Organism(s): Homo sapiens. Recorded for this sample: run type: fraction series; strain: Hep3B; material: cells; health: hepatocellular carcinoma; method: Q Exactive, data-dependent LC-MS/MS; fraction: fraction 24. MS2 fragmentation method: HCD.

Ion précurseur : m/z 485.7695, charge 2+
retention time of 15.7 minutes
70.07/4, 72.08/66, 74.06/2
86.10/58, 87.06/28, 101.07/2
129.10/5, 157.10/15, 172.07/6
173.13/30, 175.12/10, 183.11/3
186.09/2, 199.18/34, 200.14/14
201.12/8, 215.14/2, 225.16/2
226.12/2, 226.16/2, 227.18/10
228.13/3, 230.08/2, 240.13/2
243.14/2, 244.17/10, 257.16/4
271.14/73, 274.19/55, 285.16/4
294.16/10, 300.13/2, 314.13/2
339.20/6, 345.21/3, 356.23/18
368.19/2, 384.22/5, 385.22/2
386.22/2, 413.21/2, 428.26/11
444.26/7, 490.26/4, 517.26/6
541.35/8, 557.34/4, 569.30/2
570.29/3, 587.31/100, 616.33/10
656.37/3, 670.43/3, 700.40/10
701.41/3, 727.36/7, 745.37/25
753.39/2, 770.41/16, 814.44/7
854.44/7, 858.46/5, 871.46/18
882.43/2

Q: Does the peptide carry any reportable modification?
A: No reportable modification.

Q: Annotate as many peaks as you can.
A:
- y1 +R, 175.12
- y2 +V, 274.19
- y4 +TD, 490.26
- y5 +P, 587.31
- y5²⁺, 294.16
- y6 +L, 700.40
- y7 +N, 814.44
- y8 +G, 871.46
- b2 +VG, 157.10
- b3 +N, 271.14
- b4 +L, 384.22
- y2-NH3, 257.16
- y5-H2O, 569.30
- y5-NH3, 570.29
- y5-H2O²⁺, 285.16
- y8-NH3, 854.44
- a2, 129.10
- a3, 243.14
- a4, 356.23
- internal GN, 172.07
- internal NL-CO, 200.14
- internal NL, 228.13
- internal PTD, 314.13
- imm(P), 70.07
- imm(V), 72.08
- imm(T), 74.06
- imm(L/I), 86.10
- imm(N), 87.06

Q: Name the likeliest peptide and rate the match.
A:
1) VGNLPTDVR: 0.99

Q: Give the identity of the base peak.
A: The identity of the m/z 587.31 peak is y5: the last 5 residues (PTDVR), charge 1+.